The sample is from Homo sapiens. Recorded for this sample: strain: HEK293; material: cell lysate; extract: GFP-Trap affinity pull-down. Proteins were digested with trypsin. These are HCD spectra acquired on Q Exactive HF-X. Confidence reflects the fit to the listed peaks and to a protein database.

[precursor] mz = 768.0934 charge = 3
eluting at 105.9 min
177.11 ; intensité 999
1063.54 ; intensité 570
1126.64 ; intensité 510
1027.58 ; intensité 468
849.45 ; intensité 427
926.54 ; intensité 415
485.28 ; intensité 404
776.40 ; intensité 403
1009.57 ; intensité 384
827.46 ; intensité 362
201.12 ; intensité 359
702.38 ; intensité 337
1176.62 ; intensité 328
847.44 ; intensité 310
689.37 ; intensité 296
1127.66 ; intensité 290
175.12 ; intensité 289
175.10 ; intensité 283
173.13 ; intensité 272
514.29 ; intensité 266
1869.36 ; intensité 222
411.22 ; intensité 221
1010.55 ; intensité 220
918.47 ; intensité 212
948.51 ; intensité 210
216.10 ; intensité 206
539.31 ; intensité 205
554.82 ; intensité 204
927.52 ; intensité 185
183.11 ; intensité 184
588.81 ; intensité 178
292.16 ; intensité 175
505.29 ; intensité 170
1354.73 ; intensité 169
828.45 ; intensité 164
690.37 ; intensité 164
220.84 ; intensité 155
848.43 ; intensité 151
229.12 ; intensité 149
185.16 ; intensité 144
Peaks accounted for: 173.13 int(VT-CO); 183.11 int(VT-H2O); 201.12 int(VT); 229.12 int(DL); 292.16 int(YK); 411.22 y3; 505.29 b9-H2O 2+; 514.29 b9 2+; 539.31 y4; 554.82 b10-H2O 2+; 588.81 y9 2+; 702.38 y5; 827.46 b7; 849.45 y6; 926.54 b8; 948.51 y7; 1009.57 b9-H2O; 1010.55 b9-NH3; 1027.58 b9; 1063.54 y8; 1126.64 b10; 1176.62 y9; 1354.73 b12
Possible sequences: {"[+42.0106]-TDLLRSVVTVIDVFYKYTK": "secure"}
Modified residues: acetylation on the N-terminus | Bonds covered: 10 of 18 | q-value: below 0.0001 | From protein: Filaggrin-2 (FLG2, Q5D862) | Species: Homo sapiens | Residues whose order the peaks leave open: T1-V7, Y17-K19